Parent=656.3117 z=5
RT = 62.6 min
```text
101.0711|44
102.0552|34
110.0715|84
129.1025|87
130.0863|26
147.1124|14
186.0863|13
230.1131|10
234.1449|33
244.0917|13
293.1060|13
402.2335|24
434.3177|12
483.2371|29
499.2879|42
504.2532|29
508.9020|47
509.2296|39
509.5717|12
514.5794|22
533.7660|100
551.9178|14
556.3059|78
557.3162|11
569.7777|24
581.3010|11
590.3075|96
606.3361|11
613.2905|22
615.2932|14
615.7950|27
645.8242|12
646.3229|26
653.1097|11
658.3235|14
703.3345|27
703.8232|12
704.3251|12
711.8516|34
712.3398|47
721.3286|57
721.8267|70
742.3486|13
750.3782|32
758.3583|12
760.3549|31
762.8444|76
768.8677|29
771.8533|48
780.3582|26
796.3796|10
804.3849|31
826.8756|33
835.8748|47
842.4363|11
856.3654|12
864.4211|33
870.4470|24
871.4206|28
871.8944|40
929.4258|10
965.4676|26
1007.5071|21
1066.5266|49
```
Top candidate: KFEQSHLHMSSETQANNELTTNGHGPPASK
Confidence in the match: 99%
Mass error: +0.1 ppm | Backbone bonds with an ion: 19 of 29 | Taxon: Homo sapiens | Residues whose order the peaks leave open: K1-L7, S11-E12, N17-E18, G23-H24, P27-A28
Ions assigned: 101.07 (Q immonium), 102.06 (E immonium), 110.07 (H immonium), 129.10 (y1-H2O), 130.09 (y1-NH3), 147.11 (y1), 186.09 (int. AN), 230.11 (int. TQ), 234.14 (y2), 244.09 (int. NE), 402.23 (y4), 483.24 (y10(2+)), 499.29 (y5), 504.25 (b8(2+)), 533.77 (y11(2+)), 556.31 (y6), 569.78 (b9(2+)), 581.30 (y12-H2O(2+)), 590.31 (y12(2+)), 613.29 (b10(2+)), 645.82 (y13-H2O(2+)), 646.32 (y13-NH3(2+)), 703.33 (y14-NH3(2+)), 711.85 (y14(2+)), 721.33 (b12(2+)), 721.83 (b12(2+) M+1), 750.38 (y8), 760.35 (y15-NH3(2+)), 762.84 (b13-H2O(2+)), 768.87 (y15(2+)), 771.85 (b13(2+)), 804.38 (y16(2+)), 826.88 (b14-H2O(2+)), 835.87 (b14(2+)), 864.42 (y9), 870.45 (b7), 965.47 (y10), 1007.51 (b8), 1066.53 (y11)

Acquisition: Source organism: Homo sapiens. Sample details: material: cultured cells; method: SILAC triplex (light, medium, heavy), Q Exactive HCD DDA; mixed cell types: embryonic stem cells, embryonic stem cell-derived MSC, bone marrow-derived MSC; extract: nuclear protein fraction; fraction: 7. The digesting enzyme was trypsin. Ion dissociation was performed by HCD.